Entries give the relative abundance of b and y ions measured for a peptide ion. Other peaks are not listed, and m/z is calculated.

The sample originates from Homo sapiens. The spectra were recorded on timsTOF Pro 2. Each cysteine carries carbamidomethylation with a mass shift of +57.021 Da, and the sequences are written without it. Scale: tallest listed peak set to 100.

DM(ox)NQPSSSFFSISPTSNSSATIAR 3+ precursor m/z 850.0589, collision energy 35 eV
263.070 29 b2+
505.171 77 b4+
552.786 88 y11++
596.302 100 y12++
602.224 24 b5+
618.357 24 y6+
652.844 56 y13++
689.256 47 b6+
696.360 45 y14++
705.389 24 y7+
769.894 38 y15++
776.288 32 b7+
819.432 26 y8+
863.320 22 b8+
906.464 29 y9+
1007.512 58 y10+
1010.388 23 b9+
1022.503 35 y20++
1086.532 28 y21++
1104.564 37 y11+
1143.553 35 y22++
1157.457 40 b10+
1191.596 52 y12+
1244.489 18 b11+
1444.605 25 b13+

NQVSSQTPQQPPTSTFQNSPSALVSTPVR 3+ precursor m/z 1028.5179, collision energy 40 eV
342.177 37 b3+
371.240 42 y3+
429.209 42 b4+
472.288 20 y4+
516.241 21 b5+
559.320 81 y5+
644.300 43 b6+
658.388 50 y6+
745.348 64 b7+
751.902 54 y14++
771.472 52 y7+
802.426 36 y15++
842.509 24 y8+
845.942 30 y16++
944.992 40 y18++
970.459 25 b9+
993.518 69 y19++
1026.594 43 y10+
1057.547 26 y20++
1098.517 38 b10+
1113.626 33 y11+
1170.103 100 y22++
1195.570 20 b11+
1220.627 46 y23++
1227.669 27 y12+
1284.656 21 y24++
1355.728 22 y13+
1393.671 18 b13+

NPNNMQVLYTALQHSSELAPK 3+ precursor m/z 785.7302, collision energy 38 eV
315.203 67 y3+
440.189 33 b4+
555.301 57 y10++
571.229 42 b5+
590.820 77 y11++
641.344 85 y12++
644.361 57 y6+
722.875 63 y13++
731.393 53 y7+
779.417 100 y14++
798.356 23 b7+
828.951 58 y15++
868.452 47 y8+
892.981 35 y16++
958.501 44 y17++
996.511 49 y9+
1015.522 54 y18++
1072.544 72 y19++
1074.504 14 b9+
1109.595 29 y10+
1444.743 31 y13+

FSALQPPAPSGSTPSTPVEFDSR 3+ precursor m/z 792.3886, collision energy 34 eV
419.229 62 b4+
425.209 100 y7++
547.287 54 b5+
567.775 21 y10++
618.299 91 y11++
644.340 46 b6+
752.357 53 y6+
782.368 87 y15++
812.430 42 b8+
849.410 67 y7+
866.413 76 y17++
914.939 65 y18++
950.458 53 y8+
996.515 58 b10+
1134.543 83 y10+
1241.616 41 b13+
1466.676 62 y14+

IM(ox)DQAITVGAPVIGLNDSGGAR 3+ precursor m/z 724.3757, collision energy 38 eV
246.156 4 y2+
261.127 7 b2+
303.178 3 y3+
360.199 12 y4+
376.154 14 b3+
395.196 14 y8++
423.707 6 y9++
447.231 20 y5+
480.249 9 y10++
504.212 16 b4+
562.258 13 y6+
575.249 44 b5+
578.309 73 y12++
613.828 8 y13++
642.339 11 y14++
676.301 34 y7+
688.333 27 b6+
691.873 6 y15++
742.397 6 y16++
789.381 54 b7+
789.385 37 y8+
798.939 9 y17++
846.406 100 y9+
888.450 9 b8+
945.471 9 b9+
959.490 18 y10+
1016.508 19 b10+
1058.559 11 y11+
1113.561 4 b11+
1155.612 17 y12+
1212.629 5 b12+
1226.649 2 y13+
1283.670 8 y14+
1382.735 3 b14+
1382.739 1 y15+
1483.786 4 y16+

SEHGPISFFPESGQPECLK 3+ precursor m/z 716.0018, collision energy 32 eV
323.665 90 y5++
411.162 51 b4+
420.228 52 y3+
501.738 80 b9++
550.264 63 b10++
572.769 90 y10++
614.785 50 b11++
621.299 44 b6+
646.303 63 y11++
646.323 100 y5+
658.301 97 b12++
686.812 26 b13++
708.331 38 b7+
750.841 72 b14++
763.353 36 y13++
774.381 15 y6+
799.368 57 b15++
831.403 89 y7+
855.400 91 b8+
918.435 51 y8+
943.904 66 b17++
1002.468 62 b9+
1047.478 49 y9+
1144.530 49 y10+
1228.563 47 b11+
1315.595 62 b12+
1372.617 52 b13+

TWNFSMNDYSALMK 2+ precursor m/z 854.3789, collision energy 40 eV
278.153 80 y2+
402.177 46 b3+
712.370 55 y6+
827.397 77 y7+
941.440 100 y8+
1072.480 74 y9+
1306.581 62 y11+
1420.624 57 y12+

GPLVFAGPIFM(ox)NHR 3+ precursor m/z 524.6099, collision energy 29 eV
494.245 92 y8++
529.764 9 y9++
573.256 60 y4+
603.298 21 y10++
642.361 85 b7+
720.325 47 y5+
833.409 53 y6+
852.498 100 b9+
1058.520 60 y9+

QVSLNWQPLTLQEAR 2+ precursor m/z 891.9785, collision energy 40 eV
228.134 56 b2+
315.166 86 b3+
375.199 90 y3+
428.250 51 b4+
503.257 66 y4+
542.293 98 b5+
616.341 47 y5+
717.389 46 y6+
728.373 35 b6+
830.473 30 y7+
856.431 58 b7+
927.526 100 y8+
953.484 13 b8+
1055.584 47 y9+
1167.616 54 b10+
1241.664 31 y10+
1355.707 31 y11+
1408.758 20 b12+
1608.838 30 b14+

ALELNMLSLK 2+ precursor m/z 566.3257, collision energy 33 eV
314.171 21 b3+
347.229 41 y3+
427.255 23 b4+
460.313 76 y4+
591.353 35 y5+
705.396 69 y6+
818.480 79 y7+
947.523 100 y8+
1060.607 14 y9+

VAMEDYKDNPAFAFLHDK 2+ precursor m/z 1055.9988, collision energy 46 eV
399.199 53 y3+
546.223 100 b5+
659.351 84 y5+
709.286 53 b6+
730.388 59 y6+
952.408 71 b8+

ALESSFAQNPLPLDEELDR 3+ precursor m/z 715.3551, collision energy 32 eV
314.171 49 b3+
488.235 48 b5+
493.743 63 y8++
532.273 38 y4+
655.833 73 y11++
661.315 100 y5+
719.862 67 y12++
776.342 43 y6+
834.399 28 b8+
889.426 74 y7+
948.442 51 b9+
980.468 65 y17++
986.479 54 y8+
1045.495 53 b10+
1158.579 29 b11+